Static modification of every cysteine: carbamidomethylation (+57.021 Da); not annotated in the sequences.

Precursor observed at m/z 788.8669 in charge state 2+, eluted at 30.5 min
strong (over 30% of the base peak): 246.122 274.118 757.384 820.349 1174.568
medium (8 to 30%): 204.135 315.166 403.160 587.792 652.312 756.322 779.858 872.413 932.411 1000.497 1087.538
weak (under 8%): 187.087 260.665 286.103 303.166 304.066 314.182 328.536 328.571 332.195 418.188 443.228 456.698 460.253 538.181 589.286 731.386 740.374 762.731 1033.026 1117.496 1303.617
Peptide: SWESSKDPAEQQGK, firm
Modified residues: none
Molecular formula: C66H101N19O26
Calculated mass: 1575.7165 Da
Error: +1.7 ppm
Backbone bonds with an ion: 10 of 13
Protein's organism: Homo sapiens
Labelled peaks:
204.135: y(2)
246.122: a(2)
274.118: b(2)
303.166: internal SSK
314.182: y(3)-H2O
315.166: y(3)-NH3
332.195: y(3)
403.160: b(3)
443.228: y(4)-NH3
460.253: y(4)
587.792: y(11)++
589.286: y(5)
652.312: y(12)++
757.384: y(7)
779.858: precursor-H2O++
820.349: b(7)
872.413: y(8)
1000.497: y(9)
1087.538: y(10)
1117.496: b(10)
1174.568: y(11)
1303.617: y(12)

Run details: Sample: Homo sapiens. Experimental condition: run type: fraction series; material: cell lysate tryptic digest; method: 2D SCX-RP UHPLC-MS/MS, long gradients; fraction: SCX 50 mM salt step. Spectra were acquired by HCD fragmentation.